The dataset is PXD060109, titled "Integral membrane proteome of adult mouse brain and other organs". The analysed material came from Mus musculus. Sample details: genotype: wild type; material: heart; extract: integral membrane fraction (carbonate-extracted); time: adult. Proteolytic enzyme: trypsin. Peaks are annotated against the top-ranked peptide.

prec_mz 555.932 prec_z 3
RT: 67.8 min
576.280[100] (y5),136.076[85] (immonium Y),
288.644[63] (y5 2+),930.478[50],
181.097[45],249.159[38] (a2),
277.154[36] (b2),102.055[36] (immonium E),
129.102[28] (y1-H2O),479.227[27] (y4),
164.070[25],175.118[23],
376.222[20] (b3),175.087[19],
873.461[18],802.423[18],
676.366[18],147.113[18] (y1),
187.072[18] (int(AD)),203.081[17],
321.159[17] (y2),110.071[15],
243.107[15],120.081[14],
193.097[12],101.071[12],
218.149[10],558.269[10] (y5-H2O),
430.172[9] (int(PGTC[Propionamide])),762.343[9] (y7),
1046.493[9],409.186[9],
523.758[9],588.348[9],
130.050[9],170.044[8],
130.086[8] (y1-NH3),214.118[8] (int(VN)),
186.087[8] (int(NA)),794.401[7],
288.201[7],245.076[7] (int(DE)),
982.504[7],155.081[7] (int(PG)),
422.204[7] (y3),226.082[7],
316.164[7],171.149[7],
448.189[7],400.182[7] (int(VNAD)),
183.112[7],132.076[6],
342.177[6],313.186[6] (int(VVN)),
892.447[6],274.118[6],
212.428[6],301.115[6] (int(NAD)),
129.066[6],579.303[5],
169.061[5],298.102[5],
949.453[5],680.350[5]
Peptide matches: {"YLVVNADEGEPGTC[Propionamide]K": 0.75}
Neutral mass: 1664.774 Da